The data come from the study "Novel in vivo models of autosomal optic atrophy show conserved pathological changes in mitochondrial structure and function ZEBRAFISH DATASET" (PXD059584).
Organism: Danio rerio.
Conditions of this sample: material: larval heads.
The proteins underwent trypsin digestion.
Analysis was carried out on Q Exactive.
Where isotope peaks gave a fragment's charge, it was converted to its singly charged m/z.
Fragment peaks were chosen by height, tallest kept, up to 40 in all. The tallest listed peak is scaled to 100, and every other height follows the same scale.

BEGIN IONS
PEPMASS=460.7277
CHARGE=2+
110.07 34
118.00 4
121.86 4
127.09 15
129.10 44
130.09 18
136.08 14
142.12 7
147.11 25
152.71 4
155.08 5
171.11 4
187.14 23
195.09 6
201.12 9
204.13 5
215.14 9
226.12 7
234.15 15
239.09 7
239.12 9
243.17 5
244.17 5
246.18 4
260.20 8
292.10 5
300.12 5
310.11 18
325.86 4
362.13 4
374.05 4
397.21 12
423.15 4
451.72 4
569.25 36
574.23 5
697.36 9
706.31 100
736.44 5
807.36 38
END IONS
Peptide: LTHGDYSK
Confidence: confident
Alternative assignments: none in contention
Chemical formula: C40H61N11O14
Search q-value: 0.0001
Protein match: Ammonium transporter Rh type A (rhag, Q7T067)
Residues: 424-431
Protein's organism: Danio rerio
Annotated peaks: {"y1": 147.11, "y2": 234.15, "y3": 397.21, "y5": 569.25, "y6": 706.31, "y7": 807.36, "b2": 215.14, "y1-H2O": 129.10, "y1-NH3": 130.09, "a2": 187.14, "prec-H2O(2+)": 451.72, "int HG": 195.09, "int TH": 239.12, "int HGD": 310.11, "int GDYS": 423.15, "Imm-H": 110.07, "Imm-Y": 136.08}